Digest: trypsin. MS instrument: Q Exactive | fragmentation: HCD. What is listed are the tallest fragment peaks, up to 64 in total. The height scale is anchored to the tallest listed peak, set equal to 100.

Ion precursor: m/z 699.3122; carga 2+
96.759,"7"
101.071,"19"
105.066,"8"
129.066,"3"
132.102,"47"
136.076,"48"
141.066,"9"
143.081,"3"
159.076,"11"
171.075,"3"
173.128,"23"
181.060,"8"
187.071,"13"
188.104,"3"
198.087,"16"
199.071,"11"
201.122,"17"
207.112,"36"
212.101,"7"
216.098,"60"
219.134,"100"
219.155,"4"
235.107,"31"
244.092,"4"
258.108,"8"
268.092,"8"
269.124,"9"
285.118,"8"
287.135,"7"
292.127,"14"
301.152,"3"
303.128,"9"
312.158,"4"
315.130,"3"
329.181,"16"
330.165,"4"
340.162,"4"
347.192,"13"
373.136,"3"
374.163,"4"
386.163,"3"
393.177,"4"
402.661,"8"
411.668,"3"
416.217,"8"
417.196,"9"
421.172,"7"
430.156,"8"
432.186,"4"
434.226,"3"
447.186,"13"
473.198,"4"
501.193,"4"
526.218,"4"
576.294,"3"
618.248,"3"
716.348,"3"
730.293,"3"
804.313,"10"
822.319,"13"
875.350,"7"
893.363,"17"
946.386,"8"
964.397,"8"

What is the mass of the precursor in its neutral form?
That works out to 1396.610 Da: (m/z − 1.00728) × 2.

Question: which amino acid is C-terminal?
Leucine or isoleucine, symbol L/I.

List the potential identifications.
YAGEGADSAAASQSL (secure)

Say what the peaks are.
132.102 y1; 219.134 y2; 347.192 y3; 434.226 y4; 576.294 y6; 235.107 b2; 292.127 b3; 421.172 b4; 822.319 b9; 893.363 b10; 964.397 b11; 201.122 y2-H2O; 329.181 y3-H2O; 330.165 y3-NH3; 416.217 y4-H2O; 417.196 y4-NH3; 716.348 y8-H2O; 804.313 b9-H2O; 875.350 b10-H2O; 946.386 b11-H2O; 207.112 a2; 393.177 a4; 129.066 int(AG); 141.066 int(SA-H2O); 143.081 int(AA); 159.076 int(SA); 187.071 int(GE); 188.104 int(SQ-CO); 198.087 int(SQ-H2O); 216.098 int(SQ); 244.092 int(GEG); 258.108 int(AGE); 269.124 int(ASQ-H2O); 285.118 int(SQS-H2O); 287.135 int(ASQ); 301.152 int(SAAA); 303.128 int(SQS); 315.130 int(AGEG); 373.136 int(EGAD); 374.163 int(ASQS); 101.071 imm Q; 136.076 imm Y

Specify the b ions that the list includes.
b2, b3, b4, b9, b10 and b11.

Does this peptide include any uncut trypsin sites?
Missed cleavages: none.

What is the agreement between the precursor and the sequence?
The theoretical value, m/z 699.3126, yields a relative error of -0.6 ppm.

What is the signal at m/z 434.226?
The peak at m/z 434.226 is the ion y4, which here means the last 4 residues (SQSL), charge 1+.